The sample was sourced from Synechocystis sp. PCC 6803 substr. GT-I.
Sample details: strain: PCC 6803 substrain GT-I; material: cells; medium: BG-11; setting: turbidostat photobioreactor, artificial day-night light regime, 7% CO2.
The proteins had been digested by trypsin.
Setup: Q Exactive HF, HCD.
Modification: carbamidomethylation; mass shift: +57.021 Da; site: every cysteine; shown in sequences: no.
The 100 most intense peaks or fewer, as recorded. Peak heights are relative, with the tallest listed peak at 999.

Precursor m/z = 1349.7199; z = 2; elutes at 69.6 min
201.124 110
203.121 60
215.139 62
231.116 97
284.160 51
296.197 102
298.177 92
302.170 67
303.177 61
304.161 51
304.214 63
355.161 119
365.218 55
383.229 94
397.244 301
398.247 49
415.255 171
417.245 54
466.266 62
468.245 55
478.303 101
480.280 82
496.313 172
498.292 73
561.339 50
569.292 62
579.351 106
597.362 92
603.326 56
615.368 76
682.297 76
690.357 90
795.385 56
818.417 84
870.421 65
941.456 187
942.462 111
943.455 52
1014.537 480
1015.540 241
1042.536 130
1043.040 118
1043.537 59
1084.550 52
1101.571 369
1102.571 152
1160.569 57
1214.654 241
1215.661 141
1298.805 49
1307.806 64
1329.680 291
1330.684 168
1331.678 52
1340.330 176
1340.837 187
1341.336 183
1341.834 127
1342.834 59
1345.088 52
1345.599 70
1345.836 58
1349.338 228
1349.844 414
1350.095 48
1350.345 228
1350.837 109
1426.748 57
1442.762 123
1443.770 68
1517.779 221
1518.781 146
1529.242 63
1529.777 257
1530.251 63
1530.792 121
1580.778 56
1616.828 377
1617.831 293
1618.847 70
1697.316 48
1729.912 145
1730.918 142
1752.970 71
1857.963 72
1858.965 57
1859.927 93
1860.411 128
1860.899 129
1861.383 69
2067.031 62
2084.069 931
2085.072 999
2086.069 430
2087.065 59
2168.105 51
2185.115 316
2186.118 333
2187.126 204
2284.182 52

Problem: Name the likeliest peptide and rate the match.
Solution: VTITVTPEQLSSLDLSPVQSWLER
Probability: 0.99

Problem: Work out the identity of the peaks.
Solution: 2085.07 = y18 iso1, 2084.07 = y18, 1014.54 = y8, 2086.07 = y18 iso2, 1616.83 = y14, 1101.57 = y9, 2186.12 = y19 iso1, 2185.12 = y19, 397.24 = b4-H2O, 1617.83 = y14 iso1, 1329.68 = y11, 1214.65 = y10, 1015.54 = y8 iso1, 2187.13 = y19 iso2, 496.31 = b5-H2O, 415.26 = b4, 1330.68 = y11 iso1, 1102.57 = y9 iso1, 1729.91 = y15, 1730.92 = y15 iso1, 1215.66 = y10 iso1, 1042.54 = y18^2+, 1442.76 = y12, 355.16 = int PEQ, 1043.04 = y18^2+ iso1, 201.12 = b2, 296.20 = b3-H2O, 298.18 = int VTP, 597.36 = b6-H2O, 690.36 = y5, 818.42 = y6, 615.37 = b6, 1857.96 = y16, 1618.85 = y14 iso2, 1443.77 = y12 iso1, 302.17 = int TVT, 215.14 = int TI, 1043.54 = y18^2+ iso2, 2087.07 = y18 iso3, 1858.97 = y16 iso1, 603.33 = y4, 468.25 = int PEQL, 417.25 = y3, 1331.68 = y11 iso2, 1084.55 = y9-NH3, 2284.18 = y20, 304.16 = y2, 2168.11 = y19-NH3, 284.16 = int SPV, 398.25 = b4-H2O iso1